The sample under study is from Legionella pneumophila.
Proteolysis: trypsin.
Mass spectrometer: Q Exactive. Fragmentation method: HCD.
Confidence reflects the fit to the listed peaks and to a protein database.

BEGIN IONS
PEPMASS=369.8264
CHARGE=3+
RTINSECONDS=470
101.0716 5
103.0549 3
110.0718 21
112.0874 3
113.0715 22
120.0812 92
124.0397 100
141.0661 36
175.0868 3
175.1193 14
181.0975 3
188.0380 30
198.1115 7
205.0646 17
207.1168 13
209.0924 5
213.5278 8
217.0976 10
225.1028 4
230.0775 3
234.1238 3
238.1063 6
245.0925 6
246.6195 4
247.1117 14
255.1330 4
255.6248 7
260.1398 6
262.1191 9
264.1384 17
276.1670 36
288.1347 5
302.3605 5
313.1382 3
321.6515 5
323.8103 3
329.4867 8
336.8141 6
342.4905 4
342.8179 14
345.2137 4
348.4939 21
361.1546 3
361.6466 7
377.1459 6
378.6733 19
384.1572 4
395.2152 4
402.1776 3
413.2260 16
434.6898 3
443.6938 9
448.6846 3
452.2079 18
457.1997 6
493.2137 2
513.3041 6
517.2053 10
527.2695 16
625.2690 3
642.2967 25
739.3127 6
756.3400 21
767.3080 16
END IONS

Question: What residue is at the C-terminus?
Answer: Arginine, written R.

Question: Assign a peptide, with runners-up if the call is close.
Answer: GM(ox)FNDNHTR
Reliability: 99%

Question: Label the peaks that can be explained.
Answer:
110.07  Imm-H
112.09  Imm-R-NH3
120.08  Imm-F
141.07  b2-CH4SO+
175.12  y1+
198.11  y3-H2O++
205.06  b2+
207.12  y3++
230.08  internal ND
234.12  internal FN-CO
255.13  y4-H2O++
255.62  y4-NH3++
262.12  internal FN
264.14  y4++
276.17  y2+
288.13  b3-CH4SO+
313.14  y5-NH3++
321.65  y5++
348.49  prec-CH4SO+++
377.15  internal FND
378.67  y6++
395.22  y3-H2O+
402.18  b4-CH4SO+
413.23  y3+
443.69  y7-NH3++
452.21  y7++
517.21  b5-CH4SO+
527.27  y4+
625.27  y5-NH3+
642.30  y5+
739.31  y6-NH3+
756.34  y6+

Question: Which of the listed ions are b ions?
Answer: b2.

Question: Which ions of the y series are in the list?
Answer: y1, y2, y3, y4, y5, y6 and y7.

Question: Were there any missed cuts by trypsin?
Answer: No.

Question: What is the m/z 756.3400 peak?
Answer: mz=756.3400; ion=y6+; description=the last 6 residues (NDNHTR), charge 1+